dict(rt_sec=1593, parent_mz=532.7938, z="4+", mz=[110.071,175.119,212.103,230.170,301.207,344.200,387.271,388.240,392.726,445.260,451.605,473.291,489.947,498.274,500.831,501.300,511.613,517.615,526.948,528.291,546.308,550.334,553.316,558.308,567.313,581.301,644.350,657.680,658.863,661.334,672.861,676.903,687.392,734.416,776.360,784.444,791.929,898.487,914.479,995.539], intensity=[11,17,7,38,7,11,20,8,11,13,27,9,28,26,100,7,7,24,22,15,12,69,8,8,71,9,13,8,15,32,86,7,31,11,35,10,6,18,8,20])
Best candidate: [+229.1629]-ASGTN[+0.9840]DK[+229.1629]PGGPHYVLR (99%)
PTMs: a TMT 6/10/11-plex tag on the N-terminus, deamidation on N5 and a TMT 6/10/11-plex tag on K7
Theoretical neutral mass: 2127.1478 Da
Share of listed intensity explained: 81%
Assignments:
110.071 imm H
175.119 y1
212.103 PGG internal
230.170 intact tag
301.207 b1
344.200 y5++
387.271 y3
388.240 b2
392.726 y6++
445.260 b3
451.605 y10+++
473.291 DK[+229.1629] internal
489.947 y11+++
498.274 y9++
526.948 b12+++
528.291 y12+++
546.308 b4
550.334 y4
558.308 b7-H2O++
567.313 b7++
581.301 b13+++
644.350 b9++
661.334 b5
672.861 b10++
676.903 y10++
687.392 y5
734.416 y11++
776.360 b6
784.444 y6
791.929 y12++
898.487 y8
914.479 y15++
995.539 y9

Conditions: Material from Felis catus was analysed. Recorded for this sample: material: kidney medulla. The protease used was trypsin. Measurements were performed with Orbitrap Fusion Lumos as the instrument.